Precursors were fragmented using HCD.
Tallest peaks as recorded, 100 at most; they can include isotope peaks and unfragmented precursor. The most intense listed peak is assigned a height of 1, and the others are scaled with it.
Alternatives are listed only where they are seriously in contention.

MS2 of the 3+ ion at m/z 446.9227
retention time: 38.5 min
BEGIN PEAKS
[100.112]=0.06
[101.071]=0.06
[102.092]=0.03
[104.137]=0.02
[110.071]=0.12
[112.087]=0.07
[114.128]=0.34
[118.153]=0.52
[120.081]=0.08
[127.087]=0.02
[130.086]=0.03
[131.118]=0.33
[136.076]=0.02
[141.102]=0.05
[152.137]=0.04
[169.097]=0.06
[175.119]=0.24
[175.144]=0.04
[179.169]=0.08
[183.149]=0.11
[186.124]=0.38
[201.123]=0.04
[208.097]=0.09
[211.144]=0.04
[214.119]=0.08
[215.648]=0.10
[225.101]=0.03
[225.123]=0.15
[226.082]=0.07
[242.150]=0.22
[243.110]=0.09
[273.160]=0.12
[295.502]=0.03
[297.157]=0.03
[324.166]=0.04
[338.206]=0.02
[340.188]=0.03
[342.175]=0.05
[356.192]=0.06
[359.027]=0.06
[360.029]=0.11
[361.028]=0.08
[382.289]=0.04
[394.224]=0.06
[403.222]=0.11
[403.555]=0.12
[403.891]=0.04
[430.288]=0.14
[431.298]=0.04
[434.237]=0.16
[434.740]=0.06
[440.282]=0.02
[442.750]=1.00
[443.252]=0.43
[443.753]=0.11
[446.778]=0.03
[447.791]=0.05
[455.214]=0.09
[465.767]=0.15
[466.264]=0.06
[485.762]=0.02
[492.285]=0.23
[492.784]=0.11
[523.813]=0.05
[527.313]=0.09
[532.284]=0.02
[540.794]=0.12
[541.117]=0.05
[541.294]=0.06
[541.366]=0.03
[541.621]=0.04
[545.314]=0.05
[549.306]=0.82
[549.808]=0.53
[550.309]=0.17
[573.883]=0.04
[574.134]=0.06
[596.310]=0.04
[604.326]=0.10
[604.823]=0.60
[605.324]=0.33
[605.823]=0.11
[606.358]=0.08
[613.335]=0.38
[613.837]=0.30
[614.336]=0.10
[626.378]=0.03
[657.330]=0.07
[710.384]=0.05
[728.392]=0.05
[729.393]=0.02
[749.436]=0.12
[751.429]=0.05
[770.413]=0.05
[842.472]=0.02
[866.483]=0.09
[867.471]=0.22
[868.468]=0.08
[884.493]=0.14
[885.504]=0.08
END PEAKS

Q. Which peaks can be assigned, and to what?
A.
y_1 +R 175.119
y_3 +RV 430.288
y_3++ 215.648
y_4 +D 545.314
y_4++ 273.160
y_6++ +LE 394.224
y_7 +P 884.493
y_7++ 442.750
y_8++ +V 492.285
y_9++ +N 549.306
y_10++ +Q 613.335
b_2 +IQ 242.150
b_3 +N 356.192
y_5-NH3 657.330
y_6-NH3 770.413
y_7-H2O 866.483
y_7-NH3 867.471
y_7-NH3++ 434.237
y_9-NH3++ 540.794
y_10-H2O++ 604.326
y_10-NH3++ 604.823
b_2-NH3 225.123
int(PL-CO) 183.149
int(NV-CO) 186.124
int(PL) 211.144
int(NV) 214.119
int(QN) 243.110
int(PLE) 340.188
int(QNV) 342.175
int(PLED) 455.214
int(PLEDRV) 710.384
immonium Q 101.071
immonium R-NH3 112.087
y_7-NH3++ 13C 434.740
y_7++ 13C 443.252
y_7++ 13C2 443.753
y_8++ 13C 492.784
y_9-NH3++ 13C 541.294
y_9++ 13C 549.808
y_9++ 13C2 550.309
y_10-NH3++ 13C 605.324
y_10-NH3++ 13C2 605.823
y_10++ 13C 613.837
y_10++ 13C2 614.336
y_7-NH3 13C 868.468
y_7 13C 885.504

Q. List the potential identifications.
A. IQNVPLEDRVR
Chance of being right: 0.99

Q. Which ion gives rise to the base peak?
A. The peak at m/z 442.750 is assigned to y_7++, which represents the last 7 residues (PLEDRVR), charge 2+.

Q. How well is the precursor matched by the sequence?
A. Compared with the calculated m/z (446.9211), the error amounts to +3.5 ppm.